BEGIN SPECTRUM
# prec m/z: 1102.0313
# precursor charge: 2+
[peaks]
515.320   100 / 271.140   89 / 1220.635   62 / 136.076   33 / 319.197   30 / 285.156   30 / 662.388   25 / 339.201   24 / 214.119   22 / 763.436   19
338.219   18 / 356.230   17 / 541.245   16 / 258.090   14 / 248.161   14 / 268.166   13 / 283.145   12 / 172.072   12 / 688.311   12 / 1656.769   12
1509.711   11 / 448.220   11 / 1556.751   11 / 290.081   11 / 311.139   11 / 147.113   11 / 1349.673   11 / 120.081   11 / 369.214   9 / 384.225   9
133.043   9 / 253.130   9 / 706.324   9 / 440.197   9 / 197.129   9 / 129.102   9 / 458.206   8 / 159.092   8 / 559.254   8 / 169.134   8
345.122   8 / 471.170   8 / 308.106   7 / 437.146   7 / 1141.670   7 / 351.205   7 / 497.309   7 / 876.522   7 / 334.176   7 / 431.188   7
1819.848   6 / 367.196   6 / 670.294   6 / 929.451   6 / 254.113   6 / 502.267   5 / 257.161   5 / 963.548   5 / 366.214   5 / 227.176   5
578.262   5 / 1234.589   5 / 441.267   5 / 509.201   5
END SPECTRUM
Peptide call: VNGIYFC[+57.0215]EPC[+57.0215]SLTFPVATK
Estimated probability: 99%
Modifications: carbamidomethylation on C7 and carbamidomethylation on C10
Precursor error: -0.4 ppm
Explained intensity: 82%
Backbone bonds with an ion: 15 of 18
Order taken from the database: V1-N2, P9-C10, P15-V16
Marked peaks:
m/z 147.11: y1+
m/z 248.16: y2+
m/z 319.20: y3+
m/z 515.32: y5+
m/z 662.39: y6+
m/z 763.44: y7+
m/z 876.52: y8+
m/z 963.55: y9+
m/z 1220.64: y11+
m/z 1349.67: y12+
m/z 1509.71: y13+
m/z 1656.77: y14+
m/z 1819.85: y15+
m/z 214.12: b2+
m/z 271.14: b3+
m/z 384.23: b4+
m/z 129.10: y1-H2O+
m/z 497.31: y5-H2O+
m/z 253.13: b3-H2O+
m/z 254.11: b3-NH3+
m/z 366.21: b4-H2O+
m/z 367.20: b4-NH3+
m/z 356.23: a4+
m/z 169.13: PV-CO internal
m/z 172.07: NG internal
m/z 197.13: PV internal
m/z 258.09: PC[+57.0215] internal
m/z 268.17: PVA internal
m/z 283.15: YF-CO internal
m/z 285.16: NGI internal
m/z 290.08: C[+57.0215]E internal
m/z 308.11: FC[+57.0215] internal
m/z 311.14: YF internal
m/z 334.18: GIY internal
m/z 345.12: PC[+57.0215]S internal
m/z 369.21: PVAT internal
m/z 437.15: FC[+57.0215]E internal
m/z 448.22: NGIY internal
m/z 458.21: PC[+57.0215]SL internal
m/z 471.17: YFC[+57.0215] internal
m/z 559.25: PC[+57.0215]SLT internal
m/z 706.32: PC[+57.0215]SLTF internal
m/z 120.08: immonium F
m/z 133.04: immonium C(cam)
m/z 136.08: immonium Y

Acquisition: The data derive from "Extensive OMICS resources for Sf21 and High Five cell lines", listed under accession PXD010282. Species listed for the study: Spodoptera frugiperda and Trichoplusia ni. Conditions of this sample: strain: Sf21; material: cells; extract: tryptic peptides, high pH reversed-phase prefractionated; method: MaxQuant Andromeda peak list, HCD FTMS. Protease: trypsin. Fragments with a clear isotope pattern were recalculated as singly charged ions.